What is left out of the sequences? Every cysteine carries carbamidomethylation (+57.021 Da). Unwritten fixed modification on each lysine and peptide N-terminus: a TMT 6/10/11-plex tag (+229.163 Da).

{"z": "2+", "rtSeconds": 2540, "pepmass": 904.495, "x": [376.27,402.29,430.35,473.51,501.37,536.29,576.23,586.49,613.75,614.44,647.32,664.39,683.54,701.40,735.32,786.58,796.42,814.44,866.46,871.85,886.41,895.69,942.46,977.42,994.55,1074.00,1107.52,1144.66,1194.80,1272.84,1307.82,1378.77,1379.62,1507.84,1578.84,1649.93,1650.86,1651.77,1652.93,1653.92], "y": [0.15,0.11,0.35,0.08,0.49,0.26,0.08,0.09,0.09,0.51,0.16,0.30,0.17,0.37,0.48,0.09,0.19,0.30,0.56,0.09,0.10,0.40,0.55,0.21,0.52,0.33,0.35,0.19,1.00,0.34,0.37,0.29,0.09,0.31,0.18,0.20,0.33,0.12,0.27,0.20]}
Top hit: AEAISLQMAQCK
Certainty: high
Alternatives: -
Elemental formula: C71[13C]8H136N18[15N]2O23S2; Explained intensity: 82%; Bonds covered: 11 of 11; Neutral mass: 1806.975 Da; Residues whose order the peaks leave open: none
Annotation:
y(1)	376.27
y(2)	536.29
y(3)	664.39
y(4)	735.32
y(5)	866.46
y(6)	994.55
y(7)	1107.52
y(8)	1194.80
y(9)	1307.82
y(10)	1378.77
y(11)	1507.84
b(2)	430.35
b(3)	501.37
b(4)	614.44
b(5)	701.40
b(6)	814.44
b(7)	942.46
b(9)	1144.66
b(10)	1272.84
y(3)-NH3	647.32
y(6)-NH3	977.42
b(5)-H2O	683.54
b(6)-H2O	796.42
a(2)	402.29
a(3)	473.51
a(4)	586.49
a(6)	786.58
p-H2O(2+)	895.69
y(10) iso1	1379.62

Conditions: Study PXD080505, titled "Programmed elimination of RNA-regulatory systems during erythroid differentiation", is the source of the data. Organisms in this study: Homo sapiens and Mus musculus. Sample details: material: sorted blood reticulocytes; method: TMT multiplexed, SPS-MS3 with FAIMS; fraction: BPRP fraction 10. Proteolytic enzyme: trypsin. Acquired with CID fragmentation. The fragment scans are low resolution (about ±0.5 m/z).